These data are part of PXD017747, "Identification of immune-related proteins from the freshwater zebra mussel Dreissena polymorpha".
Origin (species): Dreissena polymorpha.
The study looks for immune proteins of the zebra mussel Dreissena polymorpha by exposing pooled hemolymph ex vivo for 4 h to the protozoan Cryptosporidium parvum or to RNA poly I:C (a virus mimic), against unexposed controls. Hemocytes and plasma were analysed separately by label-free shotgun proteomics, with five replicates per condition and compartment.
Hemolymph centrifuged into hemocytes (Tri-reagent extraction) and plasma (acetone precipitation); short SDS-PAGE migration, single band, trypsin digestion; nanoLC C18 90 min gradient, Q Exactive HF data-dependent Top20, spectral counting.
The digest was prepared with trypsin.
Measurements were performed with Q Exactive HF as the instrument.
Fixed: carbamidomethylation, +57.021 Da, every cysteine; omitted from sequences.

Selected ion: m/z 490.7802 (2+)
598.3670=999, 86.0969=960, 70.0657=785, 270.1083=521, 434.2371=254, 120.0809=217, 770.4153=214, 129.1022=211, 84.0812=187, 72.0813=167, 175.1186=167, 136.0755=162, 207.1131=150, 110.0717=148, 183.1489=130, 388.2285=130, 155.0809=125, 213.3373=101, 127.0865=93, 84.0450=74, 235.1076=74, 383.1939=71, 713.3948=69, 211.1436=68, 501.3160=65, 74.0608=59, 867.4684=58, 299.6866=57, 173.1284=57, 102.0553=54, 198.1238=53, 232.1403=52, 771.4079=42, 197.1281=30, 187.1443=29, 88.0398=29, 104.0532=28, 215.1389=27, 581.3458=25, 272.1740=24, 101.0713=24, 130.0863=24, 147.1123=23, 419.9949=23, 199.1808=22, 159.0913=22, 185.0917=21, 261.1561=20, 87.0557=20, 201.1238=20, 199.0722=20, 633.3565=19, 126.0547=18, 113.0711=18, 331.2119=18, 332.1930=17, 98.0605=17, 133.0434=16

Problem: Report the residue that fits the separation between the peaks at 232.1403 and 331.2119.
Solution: Between the peaks lies a gap of 99.0716, matching valine (V), for which the residue mass is 99.0684.

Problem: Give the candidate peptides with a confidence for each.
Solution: LPGDPLGVGR
Reliability: 0.99

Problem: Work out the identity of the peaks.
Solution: 70.0657 is imm. P, 72.0813 is imm. V, 86.0969 is imm. L/I, 88.0398 is imm. D, 127.0865 is internal PG-CO, 155.0809 is internal PG, 175.1186 is y(1), 183.1489 is a(2), 211.1436 is b(2), 232.1403 is y(2), 270.1083 is internal PGD, 299.6866 is y(6)++, 331.2119 is y(3), 383.1939 is b(4), 388.2285 is y(4), 434.2371 is y(9)++, 501.3160 is y(5), 581.3458 is y(6)-NH3, 598.3670 is y(6), 713.3948 is y(7), 770.4153 is y(8), 867.4684 is y(9)

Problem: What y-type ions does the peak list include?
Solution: y1, y2, y3, y4, y5, y6, y7, y8 and y9.